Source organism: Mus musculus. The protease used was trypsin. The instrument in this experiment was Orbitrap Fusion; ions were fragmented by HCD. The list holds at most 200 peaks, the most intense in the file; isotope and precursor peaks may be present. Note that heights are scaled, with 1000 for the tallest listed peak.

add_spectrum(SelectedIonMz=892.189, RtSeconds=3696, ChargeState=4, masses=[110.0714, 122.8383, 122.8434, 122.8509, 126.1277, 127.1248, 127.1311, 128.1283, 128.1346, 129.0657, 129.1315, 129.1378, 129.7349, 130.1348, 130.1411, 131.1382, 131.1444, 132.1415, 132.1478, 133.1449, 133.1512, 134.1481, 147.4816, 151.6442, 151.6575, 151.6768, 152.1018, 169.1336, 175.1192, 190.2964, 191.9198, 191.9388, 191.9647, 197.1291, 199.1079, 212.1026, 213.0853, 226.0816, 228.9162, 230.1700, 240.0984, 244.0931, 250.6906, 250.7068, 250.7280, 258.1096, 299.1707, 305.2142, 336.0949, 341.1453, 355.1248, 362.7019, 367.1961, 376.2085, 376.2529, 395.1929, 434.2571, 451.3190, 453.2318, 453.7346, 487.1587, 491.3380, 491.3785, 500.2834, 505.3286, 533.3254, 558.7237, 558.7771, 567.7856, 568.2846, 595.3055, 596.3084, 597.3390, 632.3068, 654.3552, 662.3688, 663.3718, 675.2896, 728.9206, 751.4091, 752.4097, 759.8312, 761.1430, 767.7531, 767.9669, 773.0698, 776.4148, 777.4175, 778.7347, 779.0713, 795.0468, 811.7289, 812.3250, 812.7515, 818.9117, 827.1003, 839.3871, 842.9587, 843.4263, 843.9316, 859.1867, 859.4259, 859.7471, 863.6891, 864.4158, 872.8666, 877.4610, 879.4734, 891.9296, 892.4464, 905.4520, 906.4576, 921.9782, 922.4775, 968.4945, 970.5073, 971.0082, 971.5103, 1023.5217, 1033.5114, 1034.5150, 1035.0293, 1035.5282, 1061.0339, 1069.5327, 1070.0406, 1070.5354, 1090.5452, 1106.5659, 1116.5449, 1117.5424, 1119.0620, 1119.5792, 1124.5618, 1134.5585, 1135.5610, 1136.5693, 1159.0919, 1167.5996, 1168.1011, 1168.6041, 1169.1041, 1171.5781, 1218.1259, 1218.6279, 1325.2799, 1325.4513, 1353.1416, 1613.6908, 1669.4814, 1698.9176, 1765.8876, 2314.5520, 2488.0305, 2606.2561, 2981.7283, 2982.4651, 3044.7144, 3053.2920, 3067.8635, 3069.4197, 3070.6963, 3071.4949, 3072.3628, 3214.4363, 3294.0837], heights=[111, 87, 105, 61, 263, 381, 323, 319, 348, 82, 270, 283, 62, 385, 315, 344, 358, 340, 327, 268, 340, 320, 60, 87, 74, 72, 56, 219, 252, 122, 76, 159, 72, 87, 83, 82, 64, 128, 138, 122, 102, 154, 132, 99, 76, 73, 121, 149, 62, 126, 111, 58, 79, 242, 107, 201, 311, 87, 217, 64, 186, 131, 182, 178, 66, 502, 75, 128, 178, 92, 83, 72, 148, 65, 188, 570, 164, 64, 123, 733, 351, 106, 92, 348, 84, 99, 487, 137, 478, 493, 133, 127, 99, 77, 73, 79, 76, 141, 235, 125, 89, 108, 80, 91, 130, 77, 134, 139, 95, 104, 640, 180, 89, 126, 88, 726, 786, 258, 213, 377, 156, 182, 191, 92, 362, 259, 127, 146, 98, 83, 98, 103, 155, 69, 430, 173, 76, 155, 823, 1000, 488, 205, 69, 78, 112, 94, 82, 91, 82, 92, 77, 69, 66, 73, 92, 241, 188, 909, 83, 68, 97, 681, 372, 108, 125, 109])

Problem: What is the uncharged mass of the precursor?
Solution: Mass (neutral) 3564.727 Da, computed as (m/z − 1.00728) × 4.

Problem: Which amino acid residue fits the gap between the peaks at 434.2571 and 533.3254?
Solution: The gap is 99.0683, which matches valine (V), residue mass 99.0684.

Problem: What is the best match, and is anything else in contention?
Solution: (+304.21)-EVENEQTPVS(+79.97)EPEEEK(+304.21)GSQPGPPVER
Posterior probability: 0.99

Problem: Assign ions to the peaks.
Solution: 1168.1011 y19-H3PO4^2 M+1, 1167.5996 y19-H3PO4^2, 971.0082 y15^2 M+1, 751.4091 y7, 970.5073 y15^2, 905.4520 b5, 662.3688 b3, 533.3254 b2, 1168.6041 y19-H3PO4^2 M+2, 776.4148 b4, 1134.5585 b7, 130.1348 reporter, 127.1248 reporter, 1033.5114 b6, 1069.5327 y17-H3PO4^2, 131.1444 reporter, 752.4097 y7 M+1, 128.1346 reporter, 131.1382 reporter, 132.1415 reporter, 133.1512 reporter, 132.1478 reporter, 127.1311 reporter, 134.1481 reporter, 128.1283 reporter, 130.1411 reporter, 434.2571 b1, 129.1378 reporter, 129.1315 reporter, 133.1449 reporter, 126.1277 reporter, 1070.0406 y17-H3PO4^2 M+1, 971.5103 y15^2 M+2, 175.1192 y1, 376.2085 y7^2, 169.1336 internal PV-CO, 1023.5217 y10, 1169.1041 y19-H3PO4^2 M+3, 1035.5282 y16^2 M+1, 654.3552 y6, 1035.0293 y16^2, 906.4576 b5 M+1, 500.2834 y4, 1135.5610 b7 M+1, 663.3718 b3 M+1, 1034.5150 b6 M+1, 244.0931 internal EN, 305.2142 intact tag, 597.3390 y5, 879.4734 y8, 777.4175 b4 M+1, 877.4610 a5, 226.0816 internal EN-H2O, 1070.5354 y17-H3PO4^2 M+2, 922.4775 y14^2 M+1, 299.1707 y5^2, 1218.6279 y20-H3PO4^2 M+1, 1119.0620 y18-H3PO4^2, 240.0984 internal EQ-H2O, 1106.5659 a7, 1117.5424 b7-NH3, 921.9782 y14^2, 197.1291 internal PV, 199.1079 internal TP, 1116.5449 b7-H2O, 1218.1259 y20-H3PO4^2, 1136.5693 b7 M+2, 258.1096 internal EQ, 505.3286 a2

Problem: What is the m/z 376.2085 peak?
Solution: The peak at m/z 376.2085 belongs to y7^2, i.e. the last 7 residues (PGPPVER), charge 2+.